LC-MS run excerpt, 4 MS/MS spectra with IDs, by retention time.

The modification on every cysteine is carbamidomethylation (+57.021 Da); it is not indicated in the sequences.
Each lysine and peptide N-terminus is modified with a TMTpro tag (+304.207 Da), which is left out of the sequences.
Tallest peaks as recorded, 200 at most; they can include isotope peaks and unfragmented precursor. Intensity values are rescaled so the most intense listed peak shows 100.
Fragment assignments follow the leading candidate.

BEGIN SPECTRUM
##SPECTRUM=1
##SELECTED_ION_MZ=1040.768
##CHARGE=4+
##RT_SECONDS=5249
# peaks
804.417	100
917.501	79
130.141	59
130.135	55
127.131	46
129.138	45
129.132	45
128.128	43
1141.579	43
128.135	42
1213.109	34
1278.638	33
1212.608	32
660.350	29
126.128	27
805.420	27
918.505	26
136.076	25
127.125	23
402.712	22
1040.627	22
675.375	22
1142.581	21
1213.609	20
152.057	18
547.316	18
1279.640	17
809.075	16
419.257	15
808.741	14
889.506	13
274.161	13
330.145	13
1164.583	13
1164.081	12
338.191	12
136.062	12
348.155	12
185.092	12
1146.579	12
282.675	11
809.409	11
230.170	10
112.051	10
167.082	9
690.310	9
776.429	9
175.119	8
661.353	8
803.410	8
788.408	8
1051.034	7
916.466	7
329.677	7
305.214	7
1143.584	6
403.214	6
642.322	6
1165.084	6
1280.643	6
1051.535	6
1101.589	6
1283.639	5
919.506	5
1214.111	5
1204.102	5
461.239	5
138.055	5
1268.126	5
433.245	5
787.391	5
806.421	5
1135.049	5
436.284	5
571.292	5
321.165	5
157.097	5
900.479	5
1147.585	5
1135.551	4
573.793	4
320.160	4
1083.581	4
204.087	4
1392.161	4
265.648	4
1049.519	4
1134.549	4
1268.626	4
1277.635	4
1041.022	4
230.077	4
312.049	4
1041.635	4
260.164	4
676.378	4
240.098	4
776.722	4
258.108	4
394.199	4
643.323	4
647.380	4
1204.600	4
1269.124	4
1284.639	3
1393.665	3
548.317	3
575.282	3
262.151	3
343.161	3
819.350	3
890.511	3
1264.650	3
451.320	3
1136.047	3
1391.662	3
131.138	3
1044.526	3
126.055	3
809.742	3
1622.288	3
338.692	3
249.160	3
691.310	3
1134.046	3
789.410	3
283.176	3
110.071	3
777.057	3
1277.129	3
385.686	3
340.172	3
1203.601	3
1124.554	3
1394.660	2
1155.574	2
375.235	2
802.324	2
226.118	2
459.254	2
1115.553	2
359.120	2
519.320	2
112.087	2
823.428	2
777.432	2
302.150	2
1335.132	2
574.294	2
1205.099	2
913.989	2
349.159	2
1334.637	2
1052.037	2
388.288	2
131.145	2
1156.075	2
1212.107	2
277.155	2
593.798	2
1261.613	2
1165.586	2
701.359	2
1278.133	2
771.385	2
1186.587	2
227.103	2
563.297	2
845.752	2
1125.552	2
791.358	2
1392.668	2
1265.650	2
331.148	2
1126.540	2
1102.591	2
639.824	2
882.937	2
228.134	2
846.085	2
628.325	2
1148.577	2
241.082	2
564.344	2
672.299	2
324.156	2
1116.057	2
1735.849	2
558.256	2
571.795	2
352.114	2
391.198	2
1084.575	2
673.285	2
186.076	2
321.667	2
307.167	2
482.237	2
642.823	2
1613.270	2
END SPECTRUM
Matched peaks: 175.119 y1 | 262.151 y2 | 375.235 y3 | 563.297 y5 | 660.350 y6 | 788.408 y7 | 916.466 y8 | 1044.526 y9 | 1141.579 y10 | 571.292 y10^2+ | 1278.638 y11 | 639.824 y11^2+ | 1393.665 y12 | 1051.034 y16^2+ | 1115.553 y17^2+ | 1164.081 y18^2+ | 1212.608 y19^2+ | 808.741 y19^3+ | 1277.129 y20^2+ | 1334.637 y21^2+ | 1391.662 y22^2+ | 419.257 b1 | 547.316 b2 | 675.375 b3 | 804.417 b4 | 917.501 b5 | 1101.589 b7 | 1264.650 b8 | 1735.849 b12 | 1622.288 b23^2+ | 1124.554 b24^3+ | 771.385 y7-NH3 | 1261.613 y11-NH3 | 1155.574 y18-NH3^2+ | 1203.601 y19-H2O^2+ | 1204.102 y19-NH3^2+ | 1268.126 y20-H2O^2+ | 787.391 b4-NH3 | 900.479 b5-NH3 | 1083.581 b7-H2O | 519.320 a2 | 647.380 a3 | 889.506 a5 | 157.097 PS-CO internal | 167.082 PS-H2O internal | 185.092 PS internal | 226.118 PQ internal | 227.103 EP internal | 228.134 LN internal | 230.077 ND internal | 240.098 QE-H2O internal | 249.160 YL-CO internal | 258.108 QE internal | 277.155 YL internal | 324.156 EPP internal | 330.145 PSY-H2O internal | 343.161 LND internal | 348.155 PSY internal | 359.120 NDE internal | 391.198 YLN internal | 461.239 IPSY internal | 482.237 PQQQ internal | 575.282 PSYLN internal | 690.310 PSYLND internal | 110.071 H immonium | 112.087 R-NH3 immonium | 136.076 Y immonium | 305.214 whole tag | 126.128 reporter | 127.125 reporter | 127.131 reporter | 128.128 reporter | 128.135 reporter | 129.132 reporter | 129.138 reporter | 130.135 reporter | 130.141 reporter | 131.138 reporter | 131.145 reporter | 331.148 PSY-H2O internal 13C | 349.159 PSY internal 13C | 548.317 b2 13C | 571.795 y10^2+ 13C | 661.353 y6 13C | 676.378 b3 13C | 691.310 PSYLND internal 13C | 789.410 y7 13C | 805.420 b4 13C | 806.421 b4 13C2 | 809.075 y19^3+ 13C | 809.409 y19^3+ 13C2 | 809.742 y19^3+ 13C3 | 890.511 a5 13C | 918.505 b5 13C | 919.506 b5 13C2 | 1051.535 y16^2+ 13C | 1052.037 y16^2+ 13C2 | 1102.591 b7 13C | 1116.057 y17^2+ 13C | 1142.581 y10 13C | 1143.584 y10 13C2 | 1156.075 y18-NH3^2+ 13C | 1164.583 y18^2+ 13C | 1165.084 y18^2+ 13C2 | 1165.586 y18^2+ 13C3 | 1204.600 y19-NH3^2+ 13C | 1205.099 y19-NH3^2+ 13C2 | 1213.109 y19^2+ 13C | 1213.609 y19^2+ 13C2 | 1214.111 y19^2+ 13C3 | 1265.650 b8 13C | 1268.626 y20-H2O^2+ 13C | 1269.124 y20-H2O^2+ 13C2 | 1277.635 y20^2+ 13C | 1278.133 y20^2+ 13C2 | 1279.640 y11 13C | 1280.643 y11 13C2 | 1335.132 y21^2+ 13C | 1392.161 y22^2+ 13C | 1392.668 y22^2+ 13C2 | 1394.660 y12 13C
Candidate: NQQEIPSYLNDEPPEGSMKDHPQQQPGMLSR via the M+1 peak
How sure: high
Lower-ranked matches: -

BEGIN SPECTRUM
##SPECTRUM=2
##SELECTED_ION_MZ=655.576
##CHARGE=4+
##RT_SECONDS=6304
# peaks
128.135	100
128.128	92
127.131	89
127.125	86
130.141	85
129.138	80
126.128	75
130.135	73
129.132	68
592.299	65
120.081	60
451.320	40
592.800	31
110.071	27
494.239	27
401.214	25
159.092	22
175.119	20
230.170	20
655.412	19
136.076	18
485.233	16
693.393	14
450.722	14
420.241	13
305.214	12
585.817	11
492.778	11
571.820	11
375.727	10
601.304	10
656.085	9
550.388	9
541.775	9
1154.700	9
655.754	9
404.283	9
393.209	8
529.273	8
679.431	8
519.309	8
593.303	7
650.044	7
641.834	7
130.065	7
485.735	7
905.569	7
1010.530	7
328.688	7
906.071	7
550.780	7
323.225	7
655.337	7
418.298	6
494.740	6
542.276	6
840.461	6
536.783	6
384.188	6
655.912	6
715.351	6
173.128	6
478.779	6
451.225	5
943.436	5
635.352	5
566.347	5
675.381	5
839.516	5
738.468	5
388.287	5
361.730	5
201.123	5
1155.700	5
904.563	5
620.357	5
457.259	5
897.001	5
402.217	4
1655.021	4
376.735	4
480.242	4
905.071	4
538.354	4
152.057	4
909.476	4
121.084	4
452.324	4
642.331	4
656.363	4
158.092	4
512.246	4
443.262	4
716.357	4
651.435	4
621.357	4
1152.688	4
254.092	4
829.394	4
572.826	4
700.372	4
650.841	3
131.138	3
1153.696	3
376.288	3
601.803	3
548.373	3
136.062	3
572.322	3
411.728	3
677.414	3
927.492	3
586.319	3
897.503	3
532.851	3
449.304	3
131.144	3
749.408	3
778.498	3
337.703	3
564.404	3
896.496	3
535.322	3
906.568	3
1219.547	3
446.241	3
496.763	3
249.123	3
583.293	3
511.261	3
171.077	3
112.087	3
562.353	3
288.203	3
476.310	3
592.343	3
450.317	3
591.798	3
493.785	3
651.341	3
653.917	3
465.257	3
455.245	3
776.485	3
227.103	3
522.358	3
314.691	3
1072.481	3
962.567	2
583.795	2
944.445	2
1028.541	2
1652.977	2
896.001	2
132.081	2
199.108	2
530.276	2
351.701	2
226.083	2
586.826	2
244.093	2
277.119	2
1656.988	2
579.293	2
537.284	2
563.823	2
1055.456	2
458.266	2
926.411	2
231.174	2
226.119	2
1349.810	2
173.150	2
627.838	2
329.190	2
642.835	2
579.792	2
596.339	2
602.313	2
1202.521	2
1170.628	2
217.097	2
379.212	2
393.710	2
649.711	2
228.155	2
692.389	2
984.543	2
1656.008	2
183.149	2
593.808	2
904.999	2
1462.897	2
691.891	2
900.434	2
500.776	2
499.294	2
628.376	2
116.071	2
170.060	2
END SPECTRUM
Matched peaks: 175.119 y1 | 401.214 y3 | 529.273 y4 | 715.351 y5 | 829.394 y6 | 943.436 y7 | 1072.481 y8 | 1219.547 y9 | 420.241 b1 | 519.309 b2 | 328.688 b3^2+ | 393.209 b4^2+ | 900.434 b5 | 450.722 b5^2+ | 494.239 b6^2+ | 550.780 b7^2+ | 601.304 b8^2+ | 650.841 b9^2+ | 700.372 b10^2+ | 158.092 y1-NH3 | 384.188 y3-NH3 | 511.261 y4-H2O | 512.246 y4-NH3 | 926.411 y7-NH3 | 1055.456 y8-NH3 | 1202.521 y9-NH3 | 485.233 b6-H2O^2+ | 541.775 b7-H2O^2+ | 592.299 b8-H2O^2+ | 641.834 b9-H2O^2+ | 628.376 a3 | 173.128 SL-CO internal | 199.108 PE-CO internal | 201.123 SL internal | 226.083 EN-H2O internal | 226.119 QP internal | 227.103 PE internal | 244.093 EN internal | 249.123 FE-CO internal | 277.119 FE internal | 110.071 H immonium | 112.087 R-NH3 immonium | 120.081 F immonium | 159.092 W immonium | 305.214 whole tag | 126.128 reporter | 127.125 reporter | 127.131 reporter | 128.128 reporter | 128.135 reporter | 129.132 reporter | 129.138 reporter | 130.135 reporter | 130.141 reporter | 131.138 reporter | 131.144 reporter | 121.084 F immonium 13C | 329.190 b3^2+ 13C | 393.710 b4^2+ 13C | 402.217 y3 13C | 451.225 b5^2+ 13C | 485.735 b6-H2O^2+ 13C | 494.740 b6^2+ 13C | 530.276 y4 13C | 542.276 b7-H2O^2+ 13C | 592.800 b8-H2O^2+ 13C | 593.303 b8-H2O^2+ 13C2 | 593.808 b8-H2O^2+ 13C3 | 601.803 b8^2+ 13C | 642.331 b9-H2O^2+ 13C | 642.835 b9-H2O^2+ 13C2 | 651.341 b9^2+ 13C | 716.357 y5 13C | 944.445 y7 13C
Candidate: DVHEDSLTVVFENNWQPER via the M+1 peak
How sure: high
Lower-ranked matches: -

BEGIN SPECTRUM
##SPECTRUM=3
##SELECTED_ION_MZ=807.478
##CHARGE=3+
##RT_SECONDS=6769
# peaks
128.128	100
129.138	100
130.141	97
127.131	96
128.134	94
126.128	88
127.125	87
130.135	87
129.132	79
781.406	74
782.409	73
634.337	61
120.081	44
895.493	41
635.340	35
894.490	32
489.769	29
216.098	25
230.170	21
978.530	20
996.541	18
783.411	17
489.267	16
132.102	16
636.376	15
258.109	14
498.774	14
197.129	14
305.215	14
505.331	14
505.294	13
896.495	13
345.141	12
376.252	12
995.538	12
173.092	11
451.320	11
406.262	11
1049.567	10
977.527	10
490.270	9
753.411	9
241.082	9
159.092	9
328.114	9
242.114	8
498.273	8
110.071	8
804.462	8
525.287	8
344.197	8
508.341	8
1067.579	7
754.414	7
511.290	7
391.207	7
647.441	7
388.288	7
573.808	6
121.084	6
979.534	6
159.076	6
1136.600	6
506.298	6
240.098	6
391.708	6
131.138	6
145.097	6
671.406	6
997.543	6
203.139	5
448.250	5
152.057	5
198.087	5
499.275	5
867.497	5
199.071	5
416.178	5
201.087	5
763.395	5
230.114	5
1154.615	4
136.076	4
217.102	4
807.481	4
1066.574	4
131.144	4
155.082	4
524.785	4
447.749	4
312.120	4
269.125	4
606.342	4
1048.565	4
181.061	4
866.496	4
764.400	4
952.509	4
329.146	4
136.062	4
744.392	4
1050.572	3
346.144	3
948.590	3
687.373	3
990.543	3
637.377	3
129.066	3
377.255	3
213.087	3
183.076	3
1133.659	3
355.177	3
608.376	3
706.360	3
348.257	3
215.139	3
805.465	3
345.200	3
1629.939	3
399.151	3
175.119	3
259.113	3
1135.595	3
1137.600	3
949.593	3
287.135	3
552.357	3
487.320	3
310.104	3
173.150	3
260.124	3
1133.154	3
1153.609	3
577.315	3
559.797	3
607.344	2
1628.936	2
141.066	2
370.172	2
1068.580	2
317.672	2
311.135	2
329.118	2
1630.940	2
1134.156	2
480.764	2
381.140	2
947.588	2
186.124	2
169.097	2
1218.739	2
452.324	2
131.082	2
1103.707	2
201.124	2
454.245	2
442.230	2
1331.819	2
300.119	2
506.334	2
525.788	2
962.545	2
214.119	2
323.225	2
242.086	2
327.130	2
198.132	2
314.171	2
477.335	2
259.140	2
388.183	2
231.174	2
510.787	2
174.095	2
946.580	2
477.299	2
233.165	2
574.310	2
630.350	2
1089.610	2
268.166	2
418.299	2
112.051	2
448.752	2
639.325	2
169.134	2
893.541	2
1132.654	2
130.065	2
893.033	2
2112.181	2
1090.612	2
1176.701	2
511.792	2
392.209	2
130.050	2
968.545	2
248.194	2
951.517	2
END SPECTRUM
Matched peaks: 451.320 y1 | 508.341 y2 | 671.406 y3 | 1103.707 y4 | 552.357 y4^2+ | 1218.739 y5 | 1331.819 y6 | 893.033 y10^2+ | 406.262 b1 | 505.331 b2 | 636.376 b3 | 804.462 b5 | 990.543 b6 | 1089.610 b7 | 487.320 b2-H2O | 477.335 a2 | 608.376 a3 | 962.545 a6 | 807.481 prec^3+ | 136.076 Y immonium | 159.092 W immonium | 305.215 whole tag | 126.128 reporter | 127.125 reporter | 127.131 reporter | 128.128 reporter | 128.134 reporter | 129.132 reporter | 129.138 reporter | 130.135 reporter | 130.141 reporter | 131.138 reporter | 131.144 reporter | 452.324 y1 13C | 506.334 b2 13C | 637.377 b3 13C | 805.465 b5 13C | 893.541 y10^2+ 13C | 1090.612 b7 13C
Candidate: TVMPAWVIDKYGK
How sure: fairly high
Lower-ranked matches: -

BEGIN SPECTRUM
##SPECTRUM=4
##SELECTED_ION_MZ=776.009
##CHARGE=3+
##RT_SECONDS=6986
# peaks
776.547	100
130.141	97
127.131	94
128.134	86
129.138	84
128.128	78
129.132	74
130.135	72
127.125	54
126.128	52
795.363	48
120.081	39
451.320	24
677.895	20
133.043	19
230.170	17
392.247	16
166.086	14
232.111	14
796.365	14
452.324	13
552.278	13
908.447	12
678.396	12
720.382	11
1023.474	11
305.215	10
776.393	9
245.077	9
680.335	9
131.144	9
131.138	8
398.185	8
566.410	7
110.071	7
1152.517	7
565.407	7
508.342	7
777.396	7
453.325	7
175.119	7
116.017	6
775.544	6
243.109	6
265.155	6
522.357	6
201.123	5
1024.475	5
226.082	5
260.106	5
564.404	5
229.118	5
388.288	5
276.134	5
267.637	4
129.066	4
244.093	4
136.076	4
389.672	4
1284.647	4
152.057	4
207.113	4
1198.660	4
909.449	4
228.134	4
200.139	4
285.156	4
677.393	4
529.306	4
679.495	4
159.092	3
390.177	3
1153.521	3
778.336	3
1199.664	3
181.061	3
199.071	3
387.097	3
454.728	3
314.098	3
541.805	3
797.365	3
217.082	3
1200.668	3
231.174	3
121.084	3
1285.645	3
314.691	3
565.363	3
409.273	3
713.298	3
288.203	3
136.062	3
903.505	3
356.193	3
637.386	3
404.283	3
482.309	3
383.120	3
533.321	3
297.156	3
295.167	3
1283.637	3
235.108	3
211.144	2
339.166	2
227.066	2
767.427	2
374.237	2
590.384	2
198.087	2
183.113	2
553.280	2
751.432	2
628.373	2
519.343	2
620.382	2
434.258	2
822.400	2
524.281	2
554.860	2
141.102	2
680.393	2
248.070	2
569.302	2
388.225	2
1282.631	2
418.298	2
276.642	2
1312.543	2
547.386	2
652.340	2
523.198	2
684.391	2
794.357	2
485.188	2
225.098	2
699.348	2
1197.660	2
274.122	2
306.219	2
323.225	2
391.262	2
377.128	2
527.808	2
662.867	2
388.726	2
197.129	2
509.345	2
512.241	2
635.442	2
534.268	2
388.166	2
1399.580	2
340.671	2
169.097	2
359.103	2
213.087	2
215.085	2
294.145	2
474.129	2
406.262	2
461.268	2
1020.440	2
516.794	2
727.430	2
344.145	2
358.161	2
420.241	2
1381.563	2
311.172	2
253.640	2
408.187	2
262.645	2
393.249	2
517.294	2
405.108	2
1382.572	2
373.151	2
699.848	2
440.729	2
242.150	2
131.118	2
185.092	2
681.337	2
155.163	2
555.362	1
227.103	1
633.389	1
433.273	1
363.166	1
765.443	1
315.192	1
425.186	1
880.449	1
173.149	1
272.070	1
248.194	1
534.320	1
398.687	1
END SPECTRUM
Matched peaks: 166.086 y1 | 265.155 y2 | 425.186 y3 | 392.247 b1 | 552.278 b2 | 680.335 b3 | 795.363 b4 | 908.447 b5 | 1023.474 b6 | 1152.517 b7 | 1312.543 b8 | 1399.580 b9 | 534.268 b2-H2O | 778.336 b4-NH3 | 1381.563 b9-H2O | 524.281 a2 | 652.340 a3 | 880.449 a5 | 344.145 DID internal | 356.193 QNI internal | 358.161 IDE internal | 363.166 SFQ internal | 387.097 DEC-H2O internal | 388.166 NIC internal | 390.177 FQN internal | 405.108 DEC internal | 523.198 CSFQ internal | 120.081 F immonium | 133.043 C(cam) immonium | 305.215 whole tag | 126.128 reporter | 127.125 reporter | 127.131 reporter | 128.128 reporter | 128.134 reporter | 129.132 reporter | 129.138 reporter | 130.135 reporter | 130.141 reporter | 131.138 reporter | 131.144 reporter | 121.084 F immonium 13C | 306.219 whole tag 13C | 393.249 b1 13C | 553.280 b2 13C | 681.337 b3 13C | 796.365 b4 13C | 797.365 b4 13C2 | 909.449 b5 13C | 1024.475 b6 13C | 1153.521 b7 13C | 1382.572 b9-H2O 13C
Candidate: SCQDIDECSFQNICVF
How sure: high
Lower-ranked matches: -

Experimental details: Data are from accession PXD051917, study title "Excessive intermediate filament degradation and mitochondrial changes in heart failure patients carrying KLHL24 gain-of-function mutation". The sample comes from Homo sapiens. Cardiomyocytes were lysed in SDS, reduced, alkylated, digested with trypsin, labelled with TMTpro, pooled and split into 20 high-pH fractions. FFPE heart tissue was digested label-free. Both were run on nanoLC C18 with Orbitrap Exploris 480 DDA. Cleaved with trypsin. Tandem mass spectra were obtained on Orbitrap Exploris 480 by means of HCD fragmentation.